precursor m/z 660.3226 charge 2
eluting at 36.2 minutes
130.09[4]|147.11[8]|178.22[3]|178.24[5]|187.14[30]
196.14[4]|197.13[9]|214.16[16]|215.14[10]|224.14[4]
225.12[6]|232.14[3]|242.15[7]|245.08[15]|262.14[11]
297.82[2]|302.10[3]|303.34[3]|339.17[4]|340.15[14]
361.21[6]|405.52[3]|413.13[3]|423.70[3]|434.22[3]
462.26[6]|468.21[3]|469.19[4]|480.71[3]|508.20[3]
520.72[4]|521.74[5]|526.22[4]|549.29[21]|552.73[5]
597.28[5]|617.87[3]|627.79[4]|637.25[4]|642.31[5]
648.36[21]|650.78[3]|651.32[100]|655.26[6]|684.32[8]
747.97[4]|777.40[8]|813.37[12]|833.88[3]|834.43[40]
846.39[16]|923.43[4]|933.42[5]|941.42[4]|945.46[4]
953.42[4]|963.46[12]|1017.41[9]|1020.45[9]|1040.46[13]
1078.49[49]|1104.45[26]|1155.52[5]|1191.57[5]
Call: QLDEGEVSTVDK (prob. 99%)
Elemental formula: C54H90N14O24
Mass error: +4.1 ppm
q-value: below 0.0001
Residues the ladder does not order: none
Explained peaks: {"130.09": "y1-NH3", "147.11": "y1", "214.16": "a2", "224.14": "b2-H2O", "225.12": "b2-NH3", "242.15": "b2", "245.08": "internal-DE", "262.14": "y2", "302.10": "internal-DEG", "339.17": "b3-H2O", "340.15": "b3-NH3", "361.21": "y3", "462.26": "y4", "468.21": "b4-H2O", "469.19": "b4-NH3", "526.22": "b5-NH3", "549.29": "y5", "648.36": "y6", "651.32": "precursor-H2O^2", "655.26": "b6-NH3", "777.40": "y7", "834.43": "y8", "941.42": "b9-H2O", "945.46": "y9-H2O", "963.46": "y9", "1078.49": "y10", "1155.52": "b11-H2O", "1191.57": "y11"}

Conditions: Digested with trypsin. Fragment spectra were generated by HCD and measured on Orbitrap Fusion Lumos.